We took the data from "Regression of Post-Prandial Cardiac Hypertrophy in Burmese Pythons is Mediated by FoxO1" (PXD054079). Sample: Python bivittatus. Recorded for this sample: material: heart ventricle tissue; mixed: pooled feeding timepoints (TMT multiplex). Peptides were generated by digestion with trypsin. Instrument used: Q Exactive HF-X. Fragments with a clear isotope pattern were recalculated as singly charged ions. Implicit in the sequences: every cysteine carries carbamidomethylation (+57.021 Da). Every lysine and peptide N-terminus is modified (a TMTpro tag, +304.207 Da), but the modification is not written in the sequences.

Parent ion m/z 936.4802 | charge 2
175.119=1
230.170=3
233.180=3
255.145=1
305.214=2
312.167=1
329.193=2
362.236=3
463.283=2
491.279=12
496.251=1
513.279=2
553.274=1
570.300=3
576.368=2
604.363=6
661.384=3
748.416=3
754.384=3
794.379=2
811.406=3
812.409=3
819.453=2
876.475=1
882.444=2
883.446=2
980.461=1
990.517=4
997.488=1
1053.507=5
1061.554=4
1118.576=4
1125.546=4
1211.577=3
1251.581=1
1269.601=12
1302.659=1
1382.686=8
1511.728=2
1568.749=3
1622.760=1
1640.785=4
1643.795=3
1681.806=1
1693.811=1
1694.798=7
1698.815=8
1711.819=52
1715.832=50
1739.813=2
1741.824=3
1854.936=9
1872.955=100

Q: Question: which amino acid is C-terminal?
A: The residue is arginine (R).

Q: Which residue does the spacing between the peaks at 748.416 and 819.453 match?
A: Delta = 71.037; match: alanine (A) (residue mass 71.037).

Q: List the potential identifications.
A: {"GEIGSAGNAGPSGPSGPR": "99%"}

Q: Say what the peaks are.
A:
- 175.12: y1
- 255.15: y2-NH3
- 305.21: cleaved tag
- 312.17: y3-NH3
- 329.19: y3
- 362.24: b1
- 463.28: a2
- 491.28: b2
- 496.25: y5-NH3
- 513.28: y5
- 553.27: y6-NH3
- 570.30: y6
- 576.37: a3
- 604.36: b3
- 661.38: b4
- 748.42: b5
- 754.38: y8
- 794.38: y9-NH3
- 811.41: y9
- 819.45: b6
- 876.48: b7
- 882.44: y10
- 990.52: b8
- 1053.51: y12
- 1061.55: b9
- 1118.58: b10
- 1211.58: y14
- 1251.58: y15-NH3
- 1302.66: b12

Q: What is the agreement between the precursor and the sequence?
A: Calculation gives m/z 936.4802, hence an error of 0.0 ppm.